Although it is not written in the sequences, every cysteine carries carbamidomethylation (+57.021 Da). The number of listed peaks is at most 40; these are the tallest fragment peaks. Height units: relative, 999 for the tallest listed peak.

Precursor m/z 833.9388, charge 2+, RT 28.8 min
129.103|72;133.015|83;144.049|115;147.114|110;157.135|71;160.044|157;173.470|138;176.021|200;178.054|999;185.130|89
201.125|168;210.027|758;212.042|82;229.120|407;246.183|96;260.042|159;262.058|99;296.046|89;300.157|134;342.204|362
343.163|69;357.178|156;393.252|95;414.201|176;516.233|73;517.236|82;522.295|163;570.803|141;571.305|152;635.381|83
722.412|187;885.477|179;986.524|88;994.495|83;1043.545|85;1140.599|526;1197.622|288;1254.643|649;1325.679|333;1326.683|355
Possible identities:
  LDIAGGPGTYSIEFVK	0.99
Mods: none; Mass error: +1.0 ppm; Share of listed intensity explained: 60%; Backbone bonds with an ion: 14 of 15; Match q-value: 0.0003; Protein: Putative tetracenomycin polyketide synthesis 8-O-methyltransferase (tcmO, Q1Q4M5); Taxon: Kuenenia stuttgartiensis; Observed mass: 1665.863 Da; Termini: one end was not made by the enzyme; Order taken from the database: L1-D2
Explained peaks: 129.103 y1-H2O | 147.114 y1 | 157.135 int. IA-CO | 185.130 int. IA | 201.125 a2 | 229.120 b2 | 246.183 y2 | 300.157 int. DIA | 342.204 b3 | 357.178 int. DIAG | 393.252 y3 | 522.295 y4 | 570.803 y10++ | 571.305 y10++ iso1 | 635.381 y5 | 722.412 y6 | 885.477 y7 | 986.524 y8 | 1043.545 y9 | 1140.599 y10 | 1197.622 y11 | 1254.643 y12 | 1325.679 y13 | 1326.683 y13 iso1

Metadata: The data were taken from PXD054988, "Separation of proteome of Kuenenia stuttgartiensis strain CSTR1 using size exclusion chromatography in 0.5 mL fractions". Taxonomy: Candidatus Kuenenia stuttgartensis. The sample: run type: fraction series; strain: CSTR1; material: cell extract; extract: size exclusion fraction F17 (0.5 mL); fraction: F17. Protease: trypsin. Spectra were recorded on Orbitrap Fusion using HCD fragmentation.